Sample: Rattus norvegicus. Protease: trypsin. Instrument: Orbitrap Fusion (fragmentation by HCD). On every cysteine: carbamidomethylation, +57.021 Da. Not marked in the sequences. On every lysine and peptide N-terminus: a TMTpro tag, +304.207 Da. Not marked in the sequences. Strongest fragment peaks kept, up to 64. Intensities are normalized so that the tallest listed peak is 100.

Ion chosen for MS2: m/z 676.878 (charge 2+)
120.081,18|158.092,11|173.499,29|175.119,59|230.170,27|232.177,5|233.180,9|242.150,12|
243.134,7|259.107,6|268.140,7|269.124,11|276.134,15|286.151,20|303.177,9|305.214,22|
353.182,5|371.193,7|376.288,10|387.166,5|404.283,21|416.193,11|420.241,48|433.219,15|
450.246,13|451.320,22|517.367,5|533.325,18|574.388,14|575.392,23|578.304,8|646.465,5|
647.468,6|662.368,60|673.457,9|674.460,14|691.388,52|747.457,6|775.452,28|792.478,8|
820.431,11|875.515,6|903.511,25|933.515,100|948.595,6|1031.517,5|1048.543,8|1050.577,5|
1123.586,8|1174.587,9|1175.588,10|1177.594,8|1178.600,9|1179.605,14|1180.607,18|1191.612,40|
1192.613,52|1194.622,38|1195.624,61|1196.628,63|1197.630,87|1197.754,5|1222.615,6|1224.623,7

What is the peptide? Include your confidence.
DIELQFQR (99%)

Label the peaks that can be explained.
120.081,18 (imm F)|158.092,11 (y1-NH3)|173.499,29 (unknown)|175.119,59 (y1)|230.170,27 (unknown)|232.177,5 (unknown)|233.180,9 (unknown)|242.150,12 (unknown)|
243.134,7 (unknown)|259.107,6 (unknown)|268.140,7 (unknown)|269.124,11 (unknown)|276.134,15 (unknown)|286.151,20 (y2-NH3)|303.177,9 (y2)|305.214,22 (tag ion)|
353.182,5 (internal-ELQ-H2O)|371.193,7 (internal-ELQ)|376.288,10 (unknown)|387.166,5 (unknown)|404.283,21 (unknown)|416.193,11 (unknown)|420.241,48 (b1)|433.219,15 (y3-NH3)|
450.246,13 (y3)|451.320,22 (unknown)|517.367,5 (unknown)|533.325,18 (b2)|574.388,14 (unknown)|575.392,23 (unknown)|578.304,8 (y4)|646.465,5 (unknown)|
647.468,6 (unknown)|662.368,60 (b3)|673.457,9 (unknown)|674.460,14 (unknown)|691.388,52 (y5)|747.457,6 (a4)|775.452,28 (b4)|792.478,8 (unknown)|
820.431,11 (y6)|875.515,6 (a5)|903.511,25 (b5)|933.515,100 (y7)|948.595,6 (unknown)|1031.517,5 (unknown)|1048.543,8 (unknown)|1050.577,5 (b6)|
1123.586,8 (unknown)|1174.587,9 (unknown)|1175.588,10 (unknown)|1177.594,8 (unknown)|1178.600,9 (unknown)|1179.605,14 (unknown)|1180.607,18 (unknown)|1191.612,40 (unknown)|
1192.613,52 (unknown)|1194.622,38 (unknown)|1195.624,61 (unknown)|1196.628,63 (unknown)|1197.630,87 (unknown)|1197.754,5 (unknown)|1222.615,6 (unknown)|1224.623,7 (unknown)